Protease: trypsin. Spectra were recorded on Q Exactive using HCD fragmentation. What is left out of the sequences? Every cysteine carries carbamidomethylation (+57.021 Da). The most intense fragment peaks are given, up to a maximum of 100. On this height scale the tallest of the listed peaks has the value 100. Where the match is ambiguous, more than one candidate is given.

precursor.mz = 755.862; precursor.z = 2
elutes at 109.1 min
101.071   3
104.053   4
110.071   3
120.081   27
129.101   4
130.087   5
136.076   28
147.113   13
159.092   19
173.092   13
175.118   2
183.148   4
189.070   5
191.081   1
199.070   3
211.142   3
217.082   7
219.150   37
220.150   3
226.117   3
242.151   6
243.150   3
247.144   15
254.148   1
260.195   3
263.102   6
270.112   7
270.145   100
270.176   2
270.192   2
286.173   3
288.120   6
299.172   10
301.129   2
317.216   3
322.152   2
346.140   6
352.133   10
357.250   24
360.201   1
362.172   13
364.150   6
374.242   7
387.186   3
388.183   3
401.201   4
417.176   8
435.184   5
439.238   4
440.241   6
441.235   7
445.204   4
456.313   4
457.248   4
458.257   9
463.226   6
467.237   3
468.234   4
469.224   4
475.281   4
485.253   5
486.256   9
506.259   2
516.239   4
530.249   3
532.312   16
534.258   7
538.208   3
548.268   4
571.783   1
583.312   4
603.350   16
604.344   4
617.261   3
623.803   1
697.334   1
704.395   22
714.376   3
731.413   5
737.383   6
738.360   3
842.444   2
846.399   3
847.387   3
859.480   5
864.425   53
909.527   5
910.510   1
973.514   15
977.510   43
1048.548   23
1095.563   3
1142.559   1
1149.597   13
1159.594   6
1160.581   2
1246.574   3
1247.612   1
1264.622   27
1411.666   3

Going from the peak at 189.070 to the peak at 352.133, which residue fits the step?
Measured gap 163.063 versus residue mass 163.063: a match to tyrosine (Y).

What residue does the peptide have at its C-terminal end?
Residue: lysine (K).

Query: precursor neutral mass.
Neutral mass = 2 × (m/z − 1.00728) = 1509.709 Da.

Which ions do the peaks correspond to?
101.071 immonium Q; 104.053 immonium M; 129.101 y(1)-H2O+; 130.087 y(1)-NH3+; 136.076 immonium Y; 147.113 y(1)+; 159.092 immonium W; 189.070 b(2)+; 260.195 y(2)+; 352.133 b(3)+; 357.250 y(3)+; 456.313 y(4)+; 457.248 M[Oxidation]VPI internal; 538.208 b(4)+; 571.783 y(9)-NH3++; 603.350 y(5)+; 714.376 y(6)-NH3+; 731.413 y(6)+; 842.444 y(7)-NH3+; 859.480 y(7)+; 973.514 y(8)+; 1142.559 y(9)-NH3+; 1159.594 y(9)+

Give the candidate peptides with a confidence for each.
1. MGYWNQQM[Oxidation]VPIK (prob. 99%)

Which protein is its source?
Transcription elongation factor SPT5 (SUPT5H, Q5ZI08, Gallus gallus), residues 244 to 255.

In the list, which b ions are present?
b2, b3 and b4.